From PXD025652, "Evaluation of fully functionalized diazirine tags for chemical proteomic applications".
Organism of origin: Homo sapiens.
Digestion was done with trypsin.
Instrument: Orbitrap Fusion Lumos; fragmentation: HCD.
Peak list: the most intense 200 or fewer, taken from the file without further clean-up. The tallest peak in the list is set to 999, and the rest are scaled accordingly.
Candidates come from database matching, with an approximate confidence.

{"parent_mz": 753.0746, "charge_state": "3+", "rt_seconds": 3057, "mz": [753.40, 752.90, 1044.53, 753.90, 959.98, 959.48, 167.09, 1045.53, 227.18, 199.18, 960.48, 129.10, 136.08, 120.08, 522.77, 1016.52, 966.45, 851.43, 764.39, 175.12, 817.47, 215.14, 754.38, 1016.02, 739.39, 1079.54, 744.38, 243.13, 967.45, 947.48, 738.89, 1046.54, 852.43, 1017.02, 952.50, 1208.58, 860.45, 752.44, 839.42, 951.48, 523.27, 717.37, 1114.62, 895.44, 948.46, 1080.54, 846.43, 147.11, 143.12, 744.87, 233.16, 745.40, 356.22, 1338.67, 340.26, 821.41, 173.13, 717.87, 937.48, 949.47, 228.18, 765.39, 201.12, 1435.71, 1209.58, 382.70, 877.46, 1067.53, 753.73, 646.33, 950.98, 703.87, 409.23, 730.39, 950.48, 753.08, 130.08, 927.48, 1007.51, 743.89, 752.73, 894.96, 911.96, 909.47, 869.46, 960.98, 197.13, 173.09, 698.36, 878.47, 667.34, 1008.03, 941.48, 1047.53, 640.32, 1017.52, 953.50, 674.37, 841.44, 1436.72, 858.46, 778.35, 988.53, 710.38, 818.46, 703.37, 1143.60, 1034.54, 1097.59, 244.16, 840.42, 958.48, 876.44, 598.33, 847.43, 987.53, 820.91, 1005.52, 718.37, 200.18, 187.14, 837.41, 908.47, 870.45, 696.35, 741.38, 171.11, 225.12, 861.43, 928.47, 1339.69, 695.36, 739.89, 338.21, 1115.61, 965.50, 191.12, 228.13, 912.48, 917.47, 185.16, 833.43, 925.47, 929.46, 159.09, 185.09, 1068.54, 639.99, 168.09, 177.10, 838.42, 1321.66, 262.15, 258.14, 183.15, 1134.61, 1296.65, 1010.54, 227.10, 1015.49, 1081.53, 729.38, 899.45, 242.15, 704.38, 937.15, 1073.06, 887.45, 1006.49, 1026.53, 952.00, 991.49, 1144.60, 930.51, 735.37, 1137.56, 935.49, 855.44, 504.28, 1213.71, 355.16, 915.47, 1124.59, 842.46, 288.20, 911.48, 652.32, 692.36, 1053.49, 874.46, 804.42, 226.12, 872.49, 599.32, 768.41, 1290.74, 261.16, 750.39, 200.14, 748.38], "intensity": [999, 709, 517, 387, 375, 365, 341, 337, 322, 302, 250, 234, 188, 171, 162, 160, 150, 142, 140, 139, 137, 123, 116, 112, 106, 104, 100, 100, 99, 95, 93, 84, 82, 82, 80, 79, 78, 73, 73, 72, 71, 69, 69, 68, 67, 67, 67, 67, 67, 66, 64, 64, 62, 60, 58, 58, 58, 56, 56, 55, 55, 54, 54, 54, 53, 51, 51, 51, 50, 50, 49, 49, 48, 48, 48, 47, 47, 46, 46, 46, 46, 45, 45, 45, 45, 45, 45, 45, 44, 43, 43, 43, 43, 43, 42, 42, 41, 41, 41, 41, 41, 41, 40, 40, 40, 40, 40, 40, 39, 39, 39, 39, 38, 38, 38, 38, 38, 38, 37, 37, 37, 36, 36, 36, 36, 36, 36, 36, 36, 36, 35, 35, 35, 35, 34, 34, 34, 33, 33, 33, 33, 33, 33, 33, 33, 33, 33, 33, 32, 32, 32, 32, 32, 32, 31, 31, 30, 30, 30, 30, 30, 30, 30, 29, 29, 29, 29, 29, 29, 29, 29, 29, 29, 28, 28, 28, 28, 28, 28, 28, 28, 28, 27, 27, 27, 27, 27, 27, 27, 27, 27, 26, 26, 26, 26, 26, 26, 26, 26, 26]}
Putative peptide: IILPEGAKNIEIDSPYEISR, 0.99
Mass error: +0.8 ppm | Intensity explained: 30% | Protein: Dolichyl-diphosphooligosaccharide--protein glycosyltransferase subunit 1 (RPN1, P04843) | Protein positions: 372-391 | Neutral mass: 2256.202 Da | Residues the ladder does not order: P4-E5, G6-K8, E17-I18
Fragment ions: imm(Y) = 136.08 | y1+ = 175.12 | a2+ = 199.18 | a2+ 13C = 200.18 | b2+ = 227.18 | b2+ 13C = 228.18 | y2+ = 262.15 | int IEI-H2O = 338.21 | b3+ = 340.26 | int PEGA = 355.16 | int IEI = 356.22 | y6++ = 382.70 | y4+ = 504.28 | y17+++ = 639.99 | y17+++ 13C = 640.32 | y5+ = 667.34 | b14-NH3++ = 738.89 | b14-NH3++ 13C = 739.39 | b14-NH3++ 13C2 = 739.89 | y6+ = 764.39 | y6+ 13C = 765.39 | y15++ = 846.43 | y7+ = 851.43 | y7+ 13C = 852.43 | y17++ = 959.48 | y17++ 13C = 959.98 | y17++ 13C2 = 960.48 | y17++ 13C3 = 960.98 | y8+ = 966.45 | y8+ 13C = 967.45 | y18-NH3++ = 1007.51 | y18++ = 1016.02 | y18++ 13C = 1016.52 | y18++ 13C2 = 1017.02 | y18++ 13C3 = 1017.52 | y9+ = 1079.54 | y9+ 13C = 1080.54 | y10+ = 1208.58 | y10+ 13C = 1209.58 | y11+ = 1321.66 | y12+ = 1435.71 | y12+ 13C = 1436.72